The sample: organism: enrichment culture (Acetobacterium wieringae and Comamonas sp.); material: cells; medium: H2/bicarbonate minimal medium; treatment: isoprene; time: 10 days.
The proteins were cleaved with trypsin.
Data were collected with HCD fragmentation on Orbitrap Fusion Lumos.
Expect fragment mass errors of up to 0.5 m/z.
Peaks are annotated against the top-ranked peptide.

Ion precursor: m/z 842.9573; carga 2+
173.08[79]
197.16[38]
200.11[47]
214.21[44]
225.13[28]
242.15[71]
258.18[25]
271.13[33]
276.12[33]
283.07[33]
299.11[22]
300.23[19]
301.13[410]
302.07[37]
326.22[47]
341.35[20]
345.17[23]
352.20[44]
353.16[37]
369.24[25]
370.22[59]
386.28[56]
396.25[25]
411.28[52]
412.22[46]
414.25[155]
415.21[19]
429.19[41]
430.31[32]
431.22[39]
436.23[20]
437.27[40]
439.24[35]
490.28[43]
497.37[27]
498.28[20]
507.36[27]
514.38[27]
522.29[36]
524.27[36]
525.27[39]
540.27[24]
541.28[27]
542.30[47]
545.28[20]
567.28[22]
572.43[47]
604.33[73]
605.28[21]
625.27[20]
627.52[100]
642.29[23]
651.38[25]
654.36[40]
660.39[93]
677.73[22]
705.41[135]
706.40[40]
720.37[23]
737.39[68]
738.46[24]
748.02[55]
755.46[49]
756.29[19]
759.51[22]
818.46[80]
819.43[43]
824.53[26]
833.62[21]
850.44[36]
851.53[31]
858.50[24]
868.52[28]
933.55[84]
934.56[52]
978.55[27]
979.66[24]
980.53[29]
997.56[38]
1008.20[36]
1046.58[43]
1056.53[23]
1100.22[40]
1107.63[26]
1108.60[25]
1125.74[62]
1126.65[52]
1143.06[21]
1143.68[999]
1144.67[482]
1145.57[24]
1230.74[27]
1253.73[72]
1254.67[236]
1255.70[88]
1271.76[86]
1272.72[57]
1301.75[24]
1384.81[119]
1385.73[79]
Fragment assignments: 1143.68 (y10); 1144.67 (y10 M+1); 301.13 (b3); 1254.67 (y11-NH3); 414.25 (b4); 705.41 (y6); 1384.81 (y12); 627.52 (y11-H2O 2+); 1255.70 (y11-NH3 M+1); 1271.76 (y11); 933.55 (y8); 818.46 (y7); 1385.73 (y12 M+1); 173.08 (b2); 604.33 (y5); 1253.73 (y11-H2O); 1272.72 (y11 M+1); 386.28 (a4); 934.56 (y8 M+1); 542.30 (b5); 490.28 (y4); 819.43 (y7 M+1); 1046.58 (y9); 706.40 (y6 M+1); 525.27 (b5-NH3); 524.27 (b5-H2O); 850.44 (b8-NH3); 283.07 (b3-H2O); 276.12 (y2); 980.53 (b9); 514.38 (a5); 396.25 (b4-H2O); 258.18 (y2-H2O); 605.28 (y5 M+1); 415.21 (b4 M+1)
Suggested sequence: TAQIQPLDITNTIEK [near certain]
Formula: C73H125N19O26
Calculated mass: 1683.9043 Da
Precursor error: -2.5 ppm
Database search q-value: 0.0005